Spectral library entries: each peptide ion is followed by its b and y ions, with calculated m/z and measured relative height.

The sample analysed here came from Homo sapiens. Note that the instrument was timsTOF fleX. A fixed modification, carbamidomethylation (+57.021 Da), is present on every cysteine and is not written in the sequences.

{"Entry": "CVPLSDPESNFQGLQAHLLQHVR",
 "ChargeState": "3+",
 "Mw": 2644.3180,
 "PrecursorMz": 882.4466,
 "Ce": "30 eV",
 "peaks": [[137.597, 103, "y2^2+"], [260.106, 999, "b2"], [470.243, 678, "b4"], [557.275, 609, "b5"], [672.302, 620, "b6"], [830.955, 666, "y14^2+"], [987.519, 539, "y17^2+"], [1088.548, 517, "y19^2+"], [1118.047, 769, "b20^2+"], [1145.090, 539, "y20^2+"], [1193.617, 815, "y21^2+"]]}

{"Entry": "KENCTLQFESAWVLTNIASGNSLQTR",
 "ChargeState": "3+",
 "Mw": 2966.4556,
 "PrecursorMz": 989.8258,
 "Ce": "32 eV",
 "peaks": [[276.167, 428, "y2"], [404.225, 706, "y3"], [517.309, 602, "y4"], [604.341, 412, "y5"], [631.328, 190, "y12^2+"], [718.384, 666, "y6"], [747.838, 507, "b12^2+"], [775.406, 547, "y7"], [862.438, 476, "y8"], [874.409, 71, "b7"], [933.475, 999, "y9"], [961.459, 389, "b16^2+"], [1046.559, 95, "y10"], [1097.036, 491, "b19^2+"], [1160.602, 79, "y11"], [1182.568, 436, "b21^2+"], [1226.084, 634, "b22^2+"], [1261.650, 79, "y12"], [1397.179, 373, "b25^2+"]]}

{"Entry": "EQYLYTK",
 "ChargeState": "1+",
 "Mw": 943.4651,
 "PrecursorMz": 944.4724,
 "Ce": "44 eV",
 "peaks": [[411.224, 169, "y3"], [421.172, 441, "b3"], [524.308, 350, "y4"], [534.256, 500, "b4"], [687.371, 999, "y5"], [697.319, 208, "b5"]]}

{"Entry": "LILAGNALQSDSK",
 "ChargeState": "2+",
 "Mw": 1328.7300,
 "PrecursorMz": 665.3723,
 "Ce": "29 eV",
 "peaks": [[436.204, 344, "y4"], [677.346, 599, "y6"], [862.427, 888, "y8"], [919.448, 999, "y9"], [990.485, 455, "y10"], [1103.569, 866, "y11"]]}

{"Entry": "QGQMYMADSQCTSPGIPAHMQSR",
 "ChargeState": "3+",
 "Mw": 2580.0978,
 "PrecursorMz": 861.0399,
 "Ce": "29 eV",
 "peaks": [[445.186, 777, "b4"], [547.282, 497, "y10^2+"], [608.250, 625, "b5"], [721.337, 222, "y13^2+"], [826.399, 286, "y7"], [828.883, 590, "y15^2+"], [886.396, 608, "y16^2+"], [921.915, 999, "y17^2+"], [987.435, 415, "y18^2+"], [1068.967, 374, "y19^2+"], [1093.557, 391, "y10"]]}

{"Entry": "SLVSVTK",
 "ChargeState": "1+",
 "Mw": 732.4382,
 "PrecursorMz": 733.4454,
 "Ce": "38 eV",
 "peaks": [[387.224, 759, "b4"], [434.261, 999, "y4"], [486.292, 759, "b5"], [533.329, 132, "y5"], [587.340, 493, "b6"]]}